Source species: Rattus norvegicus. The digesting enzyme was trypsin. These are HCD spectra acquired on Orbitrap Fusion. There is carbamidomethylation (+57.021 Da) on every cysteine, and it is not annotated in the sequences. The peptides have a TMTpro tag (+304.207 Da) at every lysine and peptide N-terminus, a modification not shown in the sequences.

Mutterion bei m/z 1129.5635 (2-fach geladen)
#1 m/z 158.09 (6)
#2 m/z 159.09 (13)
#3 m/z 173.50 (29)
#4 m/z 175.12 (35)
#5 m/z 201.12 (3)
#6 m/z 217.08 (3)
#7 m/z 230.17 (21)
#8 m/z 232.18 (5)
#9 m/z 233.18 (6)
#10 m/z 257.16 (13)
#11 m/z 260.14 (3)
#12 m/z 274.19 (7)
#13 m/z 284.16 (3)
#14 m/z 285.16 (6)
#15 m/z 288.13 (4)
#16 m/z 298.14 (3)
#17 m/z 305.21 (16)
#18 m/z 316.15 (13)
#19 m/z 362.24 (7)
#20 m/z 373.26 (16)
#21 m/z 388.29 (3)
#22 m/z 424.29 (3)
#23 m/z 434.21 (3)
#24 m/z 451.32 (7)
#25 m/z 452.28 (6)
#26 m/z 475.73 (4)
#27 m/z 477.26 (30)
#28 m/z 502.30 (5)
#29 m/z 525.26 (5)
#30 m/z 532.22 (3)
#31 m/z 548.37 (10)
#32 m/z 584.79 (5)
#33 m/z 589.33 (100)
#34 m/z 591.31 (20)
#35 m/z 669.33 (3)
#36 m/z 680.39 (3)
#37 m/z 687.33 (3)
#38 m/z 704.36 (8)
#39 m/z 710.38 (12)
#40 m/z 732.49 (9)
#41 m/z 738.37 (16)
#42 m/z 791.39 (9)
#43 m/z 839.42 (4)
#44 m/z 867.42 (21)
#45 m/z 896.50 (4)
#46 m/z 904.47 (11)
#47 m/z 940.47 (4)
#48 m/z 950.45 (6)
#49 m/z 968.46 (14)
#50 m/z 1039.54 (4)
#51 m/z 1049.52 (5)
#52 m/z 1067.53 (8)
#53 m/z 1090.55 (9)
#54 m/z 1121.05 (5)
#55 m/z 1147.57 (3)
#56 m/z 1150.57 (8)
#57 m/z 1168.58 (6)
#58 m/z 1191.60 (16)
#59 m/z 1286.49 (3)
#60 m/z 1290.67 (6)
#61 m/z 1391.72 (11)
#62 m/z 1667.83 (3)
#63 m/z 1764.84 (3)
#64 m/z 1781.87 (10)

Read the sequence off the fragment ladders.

The precursor, m/z 1129.5635 with charge state 2+, has neutral mass 2257.112 Da.

y series from the C-terminal end, starting value H2O + H+ (19.018):
y1 175.12: +156.10 = R
y2 274.19: +99.07 = V
y3 373.26: +99.07 = V
y4 502.30: +129.04 = E
y5 589.33: +87.03 = S
y6 704.36: +115.03 = D
y7 791.39: +87.03 = S
y8 904.47: +113.08 = L/I
y9 1090.55: +186.08 = W
y10 1191.60: +101.05 = T
y11 1290.67: +99.07 = V
y12 1391.72: +101.05 = T
y14 1667.83: +276.11 = possibly E + F
y15 1781.87: +114.04 = N
Final y -> MH+: 476.25 = possibly D + G, after taking off the terminal +304.21

b ladder as read from the N-terminus, with a proton (1.007) as the base:
b1 362.24: +361.23 = G with the terminal +304.21
b2 477.26: +115.02 = D
b3 591.31: +114.05 = N
b4 738.37: +147.06 = F
b5 867.42: +129.05 = E
b6 968.46: +101.04 = T
b7 1067.53: +99.07 = V
b8 1168.58: +101.05 = T

The peptide assignment is GDNFETVTWLSDSEVVR, for which the calculated mass is 2257.119 Da. The ladders do not distinguish L from I.

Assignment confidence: 0.99
Fragment matches:
158.09 y1-NH3
159.09 immonium W
175.12 y1
201.12 int. TV
217.08 int. SE
257.16 y2-NH3
260.14 int. TW-CO
274.19 y2
288.13 int. TW
298.14 int. LSD-H2O
305.21 whole tag
316.15 int. LSD
362.24 b1
373.26 y3
477.26 b2
502.30 y4
589.33 y5
591.31 b3
687.33 y6-NH3
704.36 y6
710.38 a4
738.37 b4
791.39 y7
839.42 a5
867.42 b5
904.47 y8
940.47 a6
950.45 b6-H2O
968.46 b6
1039.54 a7
1049.52 b7-H2O
1067.53 b7
1090.55 y9
1121.05 precursor-NH3(2+)
1150.57 b8-H2O
1168.58 b8
1191.60 y10
1290.67 y11
1391.72 y12
1667.83 y14
1764.84 y15-NH3
1781.87 y15